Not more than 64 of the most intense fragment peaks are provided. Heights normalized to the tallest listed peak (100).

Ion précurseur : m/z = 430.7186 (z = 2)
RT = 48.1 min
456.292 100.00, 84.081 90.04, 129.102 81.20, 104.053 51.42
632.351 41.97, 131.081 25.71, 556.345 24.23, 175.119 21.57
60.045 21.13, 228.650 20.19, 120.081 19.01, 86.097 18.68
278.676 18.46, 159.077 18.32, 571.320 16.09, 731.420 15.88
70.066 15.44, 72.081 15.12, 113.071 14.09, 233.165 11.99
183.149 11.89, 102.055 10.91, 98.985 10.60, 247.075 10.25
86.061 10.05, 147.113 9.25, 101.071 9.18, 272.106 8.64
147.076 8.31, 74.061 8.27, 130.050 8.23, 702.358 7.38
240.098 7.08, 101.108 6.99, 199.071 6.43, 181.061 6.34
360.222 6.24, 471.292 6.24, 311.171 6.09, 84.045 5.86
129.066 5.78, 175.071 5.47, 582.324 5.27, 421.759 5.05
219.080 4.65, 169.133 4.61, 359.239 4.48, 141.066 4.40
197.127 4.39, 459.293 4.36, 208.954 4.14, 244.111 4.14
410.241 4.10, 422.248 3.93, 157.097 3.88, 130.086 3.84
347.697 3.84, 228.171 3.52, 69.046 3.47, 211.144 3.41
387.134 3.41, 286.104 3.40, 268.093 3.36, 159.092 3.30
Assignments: y4 (456.292), immonium M (104.053), a2 (131.081), y1 (175.119), y4^2 (228.650), immonium L/I (86.097), b2 (159.077), y5 (571.320), immonium P (70.066), b3-H2O (272.106), immonium T (74.061), y6 (702.358), y3 (359.239), b2-H2O (141.066), b4-H2O (387.134)
Leading candidate: GTMDPALR (99%)
Modified residues: none
Chemical formula: C35H61N11O12S
Calculated mass: 859.4222 Da
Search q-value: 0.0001
Order taken from the database: G1-T2, A6-L7

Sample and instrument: The study covers Homo sapiens and Mus musculus. Protease: trypsin. Data were collected on Q Exactive.